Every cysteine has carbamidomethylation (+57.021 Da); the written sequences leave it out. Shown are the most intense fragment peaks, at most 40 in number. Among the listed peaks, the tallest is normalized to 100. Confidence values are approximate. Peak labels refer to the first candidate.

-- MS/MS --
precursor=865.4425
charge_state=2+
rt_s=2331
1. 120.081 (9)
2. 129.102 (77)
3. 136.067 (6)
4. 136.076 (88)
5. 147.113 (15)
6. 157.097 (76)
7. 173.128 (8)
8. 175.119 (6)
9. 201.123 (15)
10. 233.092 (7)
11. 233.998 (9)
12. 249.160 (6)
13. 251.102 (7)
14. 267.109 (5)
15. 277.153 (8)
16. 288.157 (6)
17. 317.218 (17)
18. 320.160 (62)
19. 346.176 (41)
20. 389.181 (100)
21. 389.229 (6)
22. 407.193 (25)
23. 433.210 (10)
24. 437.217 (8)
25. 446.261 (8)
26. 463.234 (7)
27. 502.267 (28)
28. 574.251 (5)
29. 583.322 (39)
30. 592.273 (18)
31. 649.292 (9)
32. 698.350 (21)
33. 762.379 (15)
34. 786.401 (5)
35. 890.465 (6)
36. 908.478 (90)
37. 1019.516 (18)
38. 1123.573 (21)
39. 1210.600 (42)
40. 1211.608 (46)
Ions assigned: y1 147.11, y3 317.22, y4 446.26, y5 583.32, y6 698.35, y8 908.48, y10 1123.57, y11 1210.60, b1 157.10, b2 320.16, b3 407.19, y8-H2O 890.47, y9-NH3 1019.52, b3-H2O 389.18, b4-H2O 502.27, a1 129.10, int. SL-CO 173.13, int. SL 201.12, int. YS-H2O 233.09, int. YS 251.10, int. HE 267.11, int. SLS 288.16, int. HEGI 437.22, int. PIDHE 592.27, int. PIDHEG 649.29, immonium Y 136.08, y11 isotope 1211.61
Candidate sequences:
  [Carbamyl]-IYSLSSQPIDHEGIK: 0.99
Mods: carbamylation on the N-terminus
Monoisotopic mass: 1728.8683 Da
Matched intensity: 87%
Backbone bonds with an ion: 11 of 14
Source protein: Phosphofurin acidic cluster sorting protein 1 (PACS1, Q6VY07)
Order taken from the database: S6-Q7, P8-I9, G13-I14

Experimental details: Sample source (organism): Homo sapiens. Conditions of this sample: material: lung tissue; clinical group: lung squamous cell carcinoma tumor; method: label-free LC-MS/MS, Q Exactive, basic reversed-phase fractionation; fraction: bRPLC fraction 04. Cleaved with trypsin. The spectra were recorded with HCD fragmentation.